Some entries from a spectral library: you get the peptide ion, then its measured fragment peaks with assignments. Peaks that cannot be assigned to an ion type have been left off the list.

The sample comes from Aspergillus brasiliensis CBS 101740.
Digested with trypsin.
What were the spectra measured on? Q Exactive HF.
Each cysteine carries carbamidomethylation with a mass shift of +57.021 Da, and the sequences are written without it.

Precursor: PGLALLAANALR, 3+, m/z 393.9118
86.097 100 imm. L/I
155.081 19 b(2)
158.092 17 y(1)-17
175.118 38 y(1)
186.086 12 int. AN
257.124 15 int. AAN
268.164 42 b(3)
288.199 8 y(2)
311.205 25 a(4)
339.201 76 b(4)
359.238 20 y(3)
424.290 36 a(5)
452.285 68 b(5)
456.253 17 y(4)-17
473.283 63 y(4)
537.372 14 a(6)
544.319 60 y(5)
565.369 25 b(6)
598.328 10 y(6)-17
615.359 60 y(6)
Reliability: 99%